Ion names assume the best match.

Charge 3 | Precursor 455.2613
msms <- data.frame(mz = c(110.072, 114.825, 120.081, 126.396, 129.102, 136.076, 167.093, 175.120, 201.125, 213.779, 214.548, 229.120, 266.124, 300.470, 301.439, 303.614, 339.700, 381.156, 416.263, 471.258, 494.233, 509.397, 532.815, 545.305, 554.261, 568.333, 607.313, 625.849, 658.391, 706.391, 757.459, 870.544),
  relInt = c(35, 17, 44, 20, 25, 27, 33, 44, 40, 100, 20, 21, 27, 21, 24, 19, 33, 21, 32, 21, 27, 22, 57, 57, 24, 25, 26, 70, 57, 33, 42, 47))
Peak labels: 175.120: y1 +R | 416.263: y3 +QL | 545.305: y4 +E | 658.391: y5 +L | 757.459: y6 +V | 870.544: y7 +L | 532.815: y8^2 +H(cam) | 568.333: y9^2 +A | 625.849: y10^2 +D | 229.120: b2 +LD | 494.233: b4 +AH(cam) | 706.391: b6 +LV | 201.125: a2 | 266.124: internal AH(cam) | 381.156: internal DAH(cam) | 110.072: immonium H
Leading candidate: LDAH(cam)LVLEQLR
How sure: high
Elemental formula: C60H102N18O18 | Error: +0.1 ppm | Explained intensity: 57% | Cleavages seen: 9 of 10 | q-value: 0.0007 | Source protein: Myosin-11a isoform X1 (myh11a, A0A8M9QFE6)

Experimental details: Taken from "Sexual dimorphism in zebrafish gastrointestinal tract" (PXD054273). Sample source (organism): Danio rerio. Sample conditions: material: gastrointestinal tract. Protease for the digest: trypsin. The fragmentation method was HCD, and the measurements were made on Q Exactive HF.